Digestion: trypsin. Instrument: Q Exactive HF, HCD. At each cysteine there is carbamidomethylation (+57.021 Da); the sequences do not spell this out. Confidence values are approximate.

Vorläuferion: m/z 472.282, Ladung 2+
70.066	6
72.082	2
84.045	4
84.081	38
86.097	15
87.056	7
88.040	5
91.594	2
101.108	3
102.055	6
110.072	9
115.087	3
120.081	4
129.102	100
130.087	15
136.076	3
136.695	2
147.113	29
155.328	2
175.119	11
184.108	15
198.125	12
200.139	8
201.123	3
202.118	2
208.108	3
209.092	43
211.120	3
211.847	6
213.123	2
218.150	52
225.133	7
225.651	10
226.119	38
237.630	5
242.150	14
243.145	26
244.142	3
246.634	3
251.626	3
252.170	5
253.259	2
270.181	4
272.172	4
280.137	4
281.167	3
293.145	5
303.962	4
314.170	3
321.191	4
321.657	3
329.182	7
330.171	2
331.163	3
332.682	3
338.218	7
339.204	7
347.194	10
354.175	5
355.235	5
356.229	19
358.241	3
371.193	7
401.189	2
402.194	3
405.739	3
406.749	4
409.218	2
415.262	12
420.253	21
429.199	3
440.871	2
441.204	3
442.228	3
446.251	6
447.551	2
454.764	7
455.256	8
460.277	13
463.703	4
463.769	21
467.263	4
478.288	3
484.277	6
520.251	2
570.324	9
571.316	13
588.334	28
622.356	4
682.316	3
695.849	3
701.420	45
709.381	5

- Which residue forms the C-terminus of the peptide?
  Lysine (K)

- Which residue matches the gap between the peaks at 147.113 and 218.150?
  Observed difference: 71.037. Matching residue: alanine (A). Residue mass: 71.037.

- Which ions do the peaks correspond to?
  Imm-E-H2O	84.045
Imm-K-NH3	84.081
Imm-L/I	86.097
a_1	87.056
Imm-K	101.108
Imm-E	102.055
y_1-H2O	129.102
y_1-NH3	130.087
y_1	147.113
y_2-H2O	200.139
y_2-NH3	201.123
y_2	218.150
b_2-H2O	225.133
b_2-NH3	226.119
internal IQ	242.150
b_2	243.145
internal LEA	314.170
y_3-H2O	329.182
b_3-H2O	338.218
b_3-NH3	339.204
y_3	347.194
internal IQL	355.235
b_3	356.229
internal QLE	371.193
y_7-NH3++	406.749
y_7++	415.262
internal QLEA	442.228
y_4	460.277
precursor-NH3++	463.769
b_4-NH3	467.263
internal IQLE	484.277
y_5-H2O	570.324
y_5	588.334
y_6	701.420

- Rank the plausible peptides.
  1) NKIQLEAK (confidence 99%)

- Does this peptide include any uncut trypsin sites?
  1, after K2.

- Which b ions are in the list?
  b2 and b3.

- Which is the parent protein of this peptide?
  Myosin-6 (Myh6, Q02566), residues 913 to 920; it is shared, with other genes numbering 2.